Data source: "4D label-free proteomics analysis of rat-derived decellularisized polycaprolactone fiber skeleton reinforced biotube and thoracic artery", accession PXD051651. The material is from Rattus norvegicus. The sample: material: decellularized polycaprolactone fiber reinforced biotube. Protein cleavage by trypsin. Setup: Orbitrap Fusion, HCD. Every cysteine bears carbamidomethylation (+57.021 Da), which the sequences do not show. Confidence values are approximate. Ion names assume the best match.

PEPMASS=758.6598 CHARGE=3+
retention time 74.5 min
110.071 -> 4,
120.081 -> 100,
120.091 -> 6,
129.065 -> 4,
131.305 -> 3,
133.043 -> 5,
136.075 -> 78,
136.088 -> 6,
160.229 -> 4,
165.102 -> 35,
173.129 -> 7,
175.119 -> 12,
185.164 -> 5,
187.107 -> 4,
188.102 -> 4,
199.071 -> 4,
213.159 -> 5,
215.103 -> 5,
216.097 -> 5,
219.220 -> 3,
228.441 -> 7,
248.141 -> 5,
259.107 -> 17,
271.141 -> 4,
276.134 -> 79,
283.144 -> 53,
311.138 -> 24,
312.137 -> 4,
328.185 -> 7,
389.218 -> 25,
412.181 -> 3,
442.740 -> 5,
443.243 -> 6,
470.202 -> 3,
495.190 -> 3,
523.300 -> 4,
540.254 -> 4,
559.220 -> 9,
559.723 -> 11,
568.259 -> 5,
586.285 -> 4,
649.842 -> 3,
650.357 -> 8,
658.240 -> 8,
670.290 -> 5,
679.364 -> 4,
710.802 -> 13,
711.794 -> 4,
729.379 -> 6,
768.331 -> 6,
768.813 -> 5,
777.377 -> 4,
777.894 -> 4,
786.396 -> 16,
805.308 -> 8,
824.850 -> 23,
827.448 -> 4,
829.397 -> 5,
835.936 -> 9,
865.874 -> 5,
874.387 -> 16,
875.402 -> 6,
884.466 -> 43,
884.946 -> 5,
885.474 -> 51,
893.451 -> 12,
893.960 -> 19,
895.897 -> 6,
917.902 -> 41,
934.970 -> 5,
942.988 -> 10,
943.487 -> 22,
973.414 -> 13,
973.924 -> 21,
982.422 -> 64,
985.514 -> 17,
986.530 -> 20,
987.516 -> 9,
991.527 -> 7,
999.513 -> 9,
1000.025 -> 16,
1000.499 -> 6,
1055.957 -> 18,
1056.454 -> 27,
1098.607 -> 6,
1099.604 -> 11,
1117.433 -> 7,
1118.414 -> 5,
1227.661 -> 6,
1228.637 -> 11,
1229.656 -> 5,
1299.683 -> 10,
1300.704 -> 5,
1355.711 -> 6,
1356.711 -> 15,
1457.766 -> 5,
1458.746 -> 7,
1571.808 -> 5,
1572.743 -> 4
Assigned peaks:
175.119 → y1
658.240 → y4
805.308 → y5
710.802 → y9++
824.850 → y11++
874.387 → y12++
917.902 → y13++
982.422 → y14++
1055.957 → y15++
311.138 → b2
1118.414 → y7-NH3
865.874 → y12-NH3++
973.414 → y14-H2O++
283.144 → a2
412.181 → a3
185.164 → internal VL-CO
187.107 → internal SV
213.159 → internal VL
248.141 → internal QF-CO
276.134 → internal QF
328.185 → internal VLD
120.081 → imm(F)
133.043 → imm(C(cam))
136.075 → imm(Y)
973.924 → y14-H2O++ iso1
1056.454 → y15++ iso1
ID: YFESVLDREW[+15.9949]QFYCCR
Confidence in the match: 70%
Alternative assignments: anything else (prob. 30%)